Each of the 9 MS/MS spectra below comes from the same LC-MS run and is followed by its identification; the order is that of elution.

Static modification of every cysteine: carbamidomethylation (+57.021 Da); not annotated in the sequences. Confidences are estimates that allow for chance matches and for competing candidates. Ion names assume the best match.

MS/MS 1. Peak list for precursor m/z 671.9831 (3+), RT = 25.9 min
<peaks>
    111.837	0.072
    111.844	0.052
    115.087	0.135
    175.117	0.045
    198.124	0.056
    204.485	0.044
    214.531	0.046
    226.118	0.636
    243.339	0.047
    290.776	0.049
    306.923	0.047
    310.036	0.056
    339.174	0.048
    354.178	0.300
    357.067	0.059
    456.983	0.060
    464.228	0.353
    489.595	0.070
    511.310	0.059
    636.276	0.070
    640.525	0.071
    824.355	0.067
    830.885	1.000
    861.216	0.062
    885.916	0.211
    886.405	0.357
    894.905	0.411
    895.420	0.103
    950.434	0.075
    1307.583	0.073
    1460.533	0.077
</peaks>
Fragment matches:
y(1)	175.117
a(2)	198.124
b(2)	226.118
b(3)	354.178
y(4)	464.228
y(6)	636.276
y(8)	824.355
y(15)++	830.885
y(16)-H2O++	885.916
y(16)-NH3++	886.405
y(17)-NH3++	950.434
Best hit: PQQPTRPQEQSTGDTMGR (confidence 90%)
Formula: C80H132N28O31S; Theoretical neutral mass: 2012.9334 Da; Precursor error: -2.9 ppm; Share of listed intensity explained: 66%; Order not fixed by the main ion series: P1-Q2, P4-Q10, S11-T12, G13-D14, T15-G17

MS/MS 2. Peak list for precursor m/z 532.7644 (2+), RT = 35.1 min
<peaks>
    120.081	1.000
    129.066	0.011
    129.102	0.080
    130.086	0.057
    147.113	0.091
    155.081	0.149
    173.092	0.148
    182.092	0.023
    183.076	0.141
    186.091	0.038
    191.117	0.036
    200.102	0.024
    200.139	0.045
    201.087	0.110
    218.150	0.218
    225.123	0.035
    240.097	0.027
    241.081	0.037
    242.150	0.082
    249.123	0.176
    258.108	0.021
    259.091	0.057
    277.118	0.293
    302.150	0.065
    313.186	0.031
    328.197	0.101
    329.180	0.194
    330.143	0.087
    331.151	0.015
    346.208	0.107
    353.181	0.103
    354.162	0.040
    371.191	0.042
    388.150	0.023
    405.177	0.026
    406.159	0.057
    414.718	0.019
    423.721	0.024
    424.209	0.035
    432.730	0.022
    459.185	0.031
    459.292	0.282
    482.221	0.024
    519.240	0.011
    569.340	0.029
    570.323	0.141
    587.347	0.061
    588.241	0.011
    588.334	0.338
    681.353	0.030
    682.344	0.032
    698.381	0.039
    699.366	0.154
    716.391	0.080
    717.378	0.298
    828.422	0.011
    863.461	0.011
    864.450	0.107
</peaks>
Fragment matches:
immonium F	120.081
y(1)-H2O	129.102
y(1)-NH3	130.086
y(1)	147.113
a(2)	173.092
b(2)-H2O	183.076
internal-QA	200.102
y(2)-H2O	200.139
b(2)	201.087
y(2)	218.150
internal-EQ[+0.9840]-H2O	241.081
internal-LQ	242.150
internal-FE-CO	249.123
internal-EQ[+0.9840]	259.091
internal-FE	277.118
internal-LQA	313.186
y(3)-H2O	328.197
y(3)-NH3	329.180
b(3)-H2O	330.143
y(3)	346.208
internal-Q[+0.9840]LQ	371.191
internal-FEQ[+0.9840]-H2O	388.150
internal-FEQ[+0.9840]	406.159
y(7)-H2O++	423.721
y(7)-NH3++	424.209
y(7)++	432.730
b(4)-H2O	459.185
y(4)	459.292
y(5)	588.334
y(6)-H2O	699.366
y(6)	717.378
y(7)	864.450
Best hit: EAFEQ[+0.9840]LQAK (confidence 95%)
Formula: C47H73N11O17; Theoretical neutral mass: 1063.5186 Da; Precursor error: -4.1 ppm; Share of listed intensity explained: 81%; Order not fixed by the main ion series: E1-A2

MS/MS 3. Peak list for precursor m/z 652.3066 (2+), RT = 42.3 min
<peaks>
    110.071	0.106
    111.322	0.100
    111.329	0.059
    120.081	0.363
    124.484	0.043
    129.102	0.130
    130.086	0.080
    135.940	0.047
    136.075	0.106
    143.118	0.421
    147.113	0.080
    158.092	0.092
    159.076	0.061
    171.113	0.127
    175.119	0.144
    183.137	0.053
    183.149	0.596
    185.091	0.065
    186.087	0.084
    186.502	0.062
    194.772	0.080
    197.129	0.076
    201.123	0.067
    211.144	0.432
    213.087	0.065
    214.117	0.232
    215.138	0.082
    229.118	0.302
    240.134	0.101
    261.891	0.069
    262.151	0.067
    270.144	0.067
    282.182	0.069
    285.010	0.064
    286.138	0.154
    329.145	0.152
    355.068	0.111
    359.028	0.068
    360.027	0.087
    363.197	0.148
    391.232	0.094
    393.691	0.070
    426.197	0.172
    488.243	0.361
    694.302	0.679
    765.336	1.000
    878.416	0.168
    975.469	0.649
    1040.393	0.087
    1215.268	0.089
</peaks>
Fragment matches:
y(1)-NH3	158.092
internal-AS	159.076
y(1)	175.119
internal-PL-CO	183.149
internal-DP-CO	185.091
internal-LD-CO	201.123
internal-PL	211.144
internal-DP	213.087
b(2)	214.117
internal-LD	229.118
y(2)	262.151
internal-PLA	282.182
b(3)	329.145
y(3)	363.197
b(4)	426.197
y(9)++	488.243
y(6)	694.302
y(7)	765.336
y(8)	878.416
y(9)	975.469
Best hit: [+43.0058]-GLDPLASEDTSR (confidence 99%)
Formula: C52H86N16O23; Theoretical neutral mass: 1302.6052 Da; Precursor error: -5.0 ppm; Share of listed intensity explained: 64%; Order not fixed by the main ion series: G1-L2, S7-D9

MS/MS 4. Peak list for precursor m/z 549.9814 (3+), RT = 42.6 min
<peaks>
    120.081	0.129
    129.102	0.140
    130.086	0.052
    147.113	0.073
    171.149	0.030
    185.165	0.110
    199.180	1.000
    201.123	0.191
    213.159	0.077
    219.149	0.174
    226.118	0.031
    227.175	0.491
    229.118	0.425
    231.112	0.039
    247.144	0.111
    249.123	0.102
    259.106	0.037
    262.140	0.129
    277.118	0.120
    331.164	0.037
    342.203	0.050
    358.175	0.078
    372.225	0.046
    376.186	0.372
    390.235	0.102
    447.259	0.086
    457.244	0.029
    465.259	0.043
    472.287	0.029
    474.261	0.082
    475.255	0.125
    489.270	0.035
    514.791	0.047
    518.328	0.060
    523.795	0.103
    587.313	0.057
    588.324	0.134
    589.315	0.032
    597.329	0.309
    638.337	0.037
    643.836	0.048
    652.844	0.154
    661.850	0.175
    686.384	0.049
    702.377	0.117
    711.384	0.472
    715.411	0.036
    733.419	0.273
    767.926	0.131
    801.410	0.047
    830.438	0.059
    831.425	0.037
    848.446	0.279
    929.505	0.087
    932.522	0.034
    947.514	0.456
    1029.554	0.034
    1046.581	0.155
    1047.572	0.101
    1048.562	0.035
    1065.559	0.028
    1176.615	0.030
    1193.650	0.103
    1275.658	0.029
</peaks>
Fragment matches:
immonium F	120.081
y(1)-H2O	129.102
y(1)-NH3	130.086
y(1)	147.113
internal-LV-CO	185.165
a(2)	199.180
internal-VE-CO	201.123
internal-LV	213.159
internal-FV-CO	219.149
b(2)	227.175
internal-VE	229.118
internal-FV	247.144
internal-EF-CO	249.123
internal-EF-H2O	259.106
y(2)	262.140
internal-EF	277.118
internal-LVE	342.203
internal-VEF-H2O	358.175
y(3)-H2O	372.225
internal-VEF	376.186
y(3)	390.235
y(8)-H2O++	465.259
internal-SQKK	472.287
y(8)++	474.261
internal-VEFV	475.255
internal-LVEF	489.270
y(9)-H2O++	514.791
y(4)	518.328
y(9)++	523.795
y(10)-H2O++	588.324
y(10)++	597.329
y(11)-H2O++	652.844
y(11)++	661.850
y(12)-H2O++	702.377
y(12)++	711.384
y(6)-H2O	715.411
y(6)	733.419
y(13)++	767.926
y(7)-H2O	830.438
y(7)-NH3	831.425
y(7)	848.446
y(8)-H2O	929.505
y(8)	947.514
y(9)-NH3	1029.554
y(9)	1046.581
y(10)-NH3	1176.615
y(10)	1193.650
Best hit: ILVEFVVDSQKKDK (confidence 99%)
Formula: C75H126N18O23; Theoretical neutral mass: 1646.9243 Da; Precursor error: -1.2 ppm; Share of listed intensity explained: 91%; Order not fixed by the main ion series: S9-Q10

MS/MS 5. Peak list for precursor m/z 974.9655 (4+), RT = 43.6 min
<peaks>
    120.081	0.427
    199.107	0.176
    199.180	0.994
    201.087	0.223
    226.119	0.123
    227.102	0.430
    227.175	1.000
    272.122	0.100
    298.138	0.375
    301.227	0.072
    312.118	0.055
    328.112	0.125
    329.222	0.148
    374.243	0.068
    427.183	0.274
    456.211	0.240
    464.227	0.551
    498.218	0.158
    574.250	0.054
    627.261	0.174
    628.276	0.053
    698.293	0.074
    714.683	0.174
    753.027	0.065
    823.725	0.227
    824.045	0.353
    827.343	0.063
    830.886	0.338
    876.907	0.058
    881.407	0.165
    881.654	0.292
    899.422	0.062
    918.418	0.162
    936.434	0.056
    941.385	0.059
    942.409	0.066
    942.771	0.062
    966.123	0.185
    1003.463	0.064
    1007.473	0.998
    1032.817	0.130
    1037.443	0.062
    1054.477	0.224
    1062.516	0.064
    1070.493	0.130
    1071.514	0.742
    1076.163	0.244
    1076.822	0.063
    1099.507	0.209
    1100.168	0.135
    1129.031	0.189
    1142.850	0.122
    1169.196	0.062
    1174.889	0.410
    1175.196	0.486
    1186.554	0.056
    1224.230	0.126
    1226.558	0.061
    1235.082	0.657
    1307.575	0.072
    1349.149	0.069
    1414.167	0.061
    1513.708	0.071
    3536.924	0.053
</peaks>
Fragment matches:
immonium F	120.081
internal-PT	199.107
a(2)	199.180
internal-EA	201.087
internal-PQ	226.119
internal-PE	227.102
b(2)	227.175
internal-AEA	272.122
internal-PEA	298.138
internal-PDD	328.112
b(3)	374.243
internal-PEAE	427.183
internal-PDDK	456.211
y(4)	464.227
internal-PEAEA	498.218
internal-PEAEAE	627.261
y(19)+++	714.683
y(20)+++	753.027
y(22)+++	823.725
y(15)++	830.886
y(32)++++	881.407
y(32)++++ M+1	881.654
y(24)+++	899.422
y(26)+++	966.123
y(18)++	1007.473
y(28)+++	1032.817
y(19)-H2O++	1062.516
y(19)++	1071.514
y(30)+++	1099.507
y(20)++	1129.031
y(32)+++	1174.889
y(21)++	1186.554
y(22)-NH3++	1226.558
y(22)++	1235.082
Best hit: LLFPEAEAEAENLPDDKPQQPTRPQEQSTGDTMGR isolated at M+1 (confidence 85%); or other (confidence 15%)
Formula: C164H259N47O61S; Theoretical neutral mass: 3894.8330 Da; Share of listed intensity explained: 76%; Order not fixed by the main ion series: P4-E5, A6-E7, A8-E9, A10-E11, N12-L13, P18-Q20, P21-D31, T32-R35

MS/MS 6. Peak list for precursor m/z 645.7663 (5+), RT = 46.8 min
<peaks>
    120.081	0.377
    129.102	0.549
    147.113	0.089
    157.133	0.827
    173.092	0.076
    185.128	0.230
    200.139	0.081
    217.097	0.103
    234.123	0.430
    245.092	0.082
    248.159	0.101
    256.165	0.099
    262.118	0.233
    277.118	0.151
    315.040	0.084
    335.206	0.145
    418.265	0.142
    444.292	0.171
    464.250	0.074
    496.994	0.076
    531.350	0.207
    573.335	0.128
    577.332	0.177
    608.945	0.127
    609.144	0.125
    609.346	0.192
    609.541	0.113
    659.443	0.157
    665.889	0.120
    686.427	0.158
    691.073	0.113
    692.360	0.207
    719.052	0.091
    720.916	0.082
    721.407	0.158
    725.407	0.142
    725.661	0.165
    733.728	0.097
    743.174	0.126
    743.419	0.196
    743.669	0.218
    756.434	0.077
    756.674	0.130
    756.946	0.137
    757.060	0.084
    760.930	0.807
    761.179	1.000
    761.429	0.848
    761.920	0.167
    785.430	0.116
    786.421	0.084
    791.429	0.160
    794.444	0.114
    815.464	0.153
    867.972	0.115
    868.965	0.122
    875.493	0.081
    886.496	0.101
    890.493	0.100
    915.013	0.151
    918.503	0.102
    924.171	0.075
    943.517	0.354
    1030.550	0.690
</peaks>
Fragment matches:
y(1)-H2O	129.102
y(1)	147.113
a(2)	157.133
b(2)	185.128
y(2)	248.159
b(3)	256.165
y(4)	418.265
y(5)	531.350
y(26)^5	608.945
y(26)^5 M+1	609.144
y(26)^5 M+2	609.346
y(6)	659.443
b(13)-H2O++	725.407
y(16)++	915.013
y(23)+++	924.171
Best hit: AIAAKEQWKELKATYREHVEAIKIGLTK (confidence 90%)
Formula: C147H242N40O41; Theoretical neutral mass: 3223.8081 Da; Precursor error: -4.0 ppm; Share of listed intensity explained: 25%; Order not fixed by the main ion series: A1-I2, A4-K5, E6-K12, A13-I22, G25-L26

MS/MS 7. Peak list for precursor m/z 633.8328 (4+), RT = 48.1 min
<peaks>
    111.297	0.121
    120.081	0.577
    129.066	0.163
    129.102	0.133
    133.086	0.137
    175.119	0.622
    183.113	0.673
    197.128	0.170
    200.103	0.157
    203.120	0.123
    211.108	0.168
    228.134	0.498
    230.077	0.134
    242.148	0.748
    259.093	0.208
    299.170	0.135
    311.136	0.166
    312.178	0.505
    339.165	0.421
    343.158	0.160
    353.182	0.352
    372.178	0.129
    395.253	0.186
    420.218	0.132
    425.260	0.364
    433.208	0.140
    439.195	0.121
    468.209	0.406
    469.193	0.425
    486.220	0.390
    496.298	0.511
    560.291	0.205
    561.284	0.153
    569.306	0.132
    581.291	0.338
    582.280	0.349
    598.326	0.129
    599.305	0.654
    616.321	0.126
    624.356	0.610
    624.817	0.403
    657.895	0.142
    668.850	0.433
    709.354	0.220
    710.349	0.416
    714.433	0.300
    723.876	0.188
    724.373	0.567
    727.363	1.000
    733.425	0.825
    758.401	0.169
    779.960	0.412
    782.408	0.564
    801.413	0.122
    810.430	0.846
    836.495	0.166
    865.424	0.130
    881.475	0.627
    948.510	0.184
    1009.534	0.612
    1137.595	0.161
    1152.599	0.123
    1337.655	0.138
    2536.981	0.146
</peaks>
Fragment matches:
y(1)	175.119
internal-QA	200.103
b(2)-NH3	211.108
b(2)	228.134
internal-LQ	242.148
internal-EE	259.093
internal-VQA	299.170
y(2)	312.178
b(3)-H2O	339.165
internal-EEL	372.178
y(3)	425.260
b(4)-H2O	468.209
b(4)-NH3	469.193
b(4)	486.220
y(4)	496.298
y(9)++	569.306
b(5)-H2O	581.291
b(5)-NH3	582.280
b(5)	599.305
y(5)	624.356
y(10)-NH3++	624.817
y(11)++	668.850
b(6)-H2O	709.354
b(6)-NH3	710.349
y(12)-NH3++	724.373
b(6)	727.363
y(13)++	782.408
y(6)	810.430
y(7)	881.475
y(8)	1009.534
y(9)	1137.595
y(19)++	1152.599
Best hit: QVEELQLQVQAQQQAWQALHR isolated at M+1 (confidence 90%)
Formula: C110H175N35O34; Theoretical neutral mass: 2530.3041 Da; Share of listed intensity explained: 66%; Order not fixed by the main ion series: Q1-V2, L7-Q8, V9-Q10, A11-Q12

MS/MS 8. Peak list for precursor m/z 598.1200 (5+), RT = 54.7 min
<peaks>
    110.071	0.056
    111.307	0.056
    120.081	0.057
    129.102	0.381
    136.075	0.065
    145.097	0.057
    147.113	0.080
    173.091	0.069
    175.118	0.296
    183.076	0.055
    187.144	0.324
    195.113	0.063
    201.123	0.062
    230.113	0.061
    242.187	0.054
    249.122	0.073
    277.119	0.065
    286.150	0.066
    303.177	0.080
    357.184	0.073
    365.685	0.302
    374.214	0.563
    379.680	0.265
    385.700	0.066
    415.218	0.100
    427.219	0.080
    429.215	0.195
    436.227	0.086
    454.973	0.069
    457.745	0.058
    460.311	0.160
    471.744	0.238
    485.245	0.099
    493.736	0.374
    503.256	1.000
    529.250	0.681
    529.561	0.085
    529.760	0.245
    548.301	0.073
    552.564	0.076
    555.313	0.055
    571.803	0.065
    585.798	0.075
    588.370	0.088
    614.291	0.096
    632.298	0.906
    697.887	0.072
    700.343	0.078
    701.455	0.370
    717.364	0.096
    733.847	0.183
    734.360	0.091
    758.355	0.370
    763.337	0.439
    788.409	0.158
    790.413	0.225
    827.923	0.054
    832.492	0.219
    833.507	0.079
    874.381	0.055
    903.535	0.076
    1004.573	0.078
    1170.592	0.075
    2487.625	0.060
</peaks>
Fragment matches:
immonium H	110.071
immonium Y	136.075
a(2)	145.097
b(2)	173.091
y(1)	175.118
internal-TQ	230.113
internal-IK	242.187
y(2)-NH3	286.150
y(2)	303.177
y(3)-NH3	357.184
y(3)	374.214
b(6)++	379.680
b(7)++	429.215
y(4)-H2O	485.245
b(8)++	493.736
y(4)	503.256
b(9)++	529.250
b(10)++	585.798
y(5)-H2O	614.291
y(5)	632.298
b(6)	758.355
y(6)	763.337
y(14)++	788.409
b(10)	1170.592
Best hit: ATYREHVEAIKIGLTKALTQMEEAQR (confidence 99%)
Formula: C129H216N38O41S; Theoretical neutral mass: 2985.5706 Da; Precursor error: -2.3 ppm; Share of listed intensity explained: 56%; Order not fixed by the main ion series: A1-T2, Y3-H6, K11-I12, G13-Q20

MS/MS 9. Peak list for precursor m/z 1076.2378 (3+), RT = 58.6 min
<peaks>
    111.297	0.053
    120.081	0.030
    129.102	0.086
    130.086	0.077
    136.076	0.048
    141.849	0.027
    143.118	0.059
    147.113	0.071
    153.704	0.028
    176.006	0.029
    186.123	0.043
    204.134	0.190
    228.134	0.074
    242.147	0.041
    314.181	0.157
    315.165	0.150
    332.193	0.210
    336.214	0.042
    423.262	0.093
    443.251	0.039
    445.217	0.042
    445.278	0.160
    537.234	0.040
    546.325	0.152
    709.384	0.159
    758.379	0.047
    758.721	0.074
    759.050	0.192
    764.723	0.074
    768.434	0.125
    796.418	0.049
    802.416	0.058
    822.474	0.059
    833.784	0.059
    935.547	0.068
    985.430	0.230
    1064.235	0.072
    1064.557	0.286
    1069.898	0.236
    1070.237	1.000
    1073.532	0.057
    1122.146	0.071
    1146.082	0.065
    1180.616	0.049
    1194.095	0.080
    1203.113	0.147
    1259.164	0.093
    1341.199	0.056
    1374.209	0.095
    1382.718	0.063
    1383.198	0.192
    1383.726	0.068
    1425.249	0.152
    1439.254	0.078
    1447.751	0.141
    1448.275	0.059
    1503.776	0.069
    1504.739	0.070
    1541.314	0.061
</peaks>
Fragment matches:
immonium F	120.081
y(1)-H2O	129.102
y(1)-NH3	130.086
immonium Y	136.076
y(1)	147.113
y(2)-H2O	186.123
y(2)	204.134
y(3)-H2O	314.181
y(3)-NH3	315.165
y(3)	332.193
y(4)	445.278
y(5)	546.325
y(6)	709.384
y(13)-NH3++	768.434
y(7)	822.474
y(8)	935.547
b(8)	985.430
p-H2O+++	1069.898
p-NH3+++	1070.237
b(17)-NH3++	1073.532
b(18)++	1146.082
b(19)-NH3++	1194.095
b(20)++	1259.164
b(22)-NH3++	1382.718
b(23)-NH3++	1439.254
b(23)++	1447.751
Best hit: QQAEQERDKLQRYQTFLQLLYTLQGK isolated at M+1 (confidence 90%)
Formula: C143H229N41O44; Theoretical neutral mass: 3224.6942 Da; Share of listed intensity explained: 60%; Order not fixed by the main ion series: Q1-D8, K9-Q18

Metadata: Origin (species): Homo sapiens. Digestion enzyme: trypsin. Peptides were fragmented with HCD.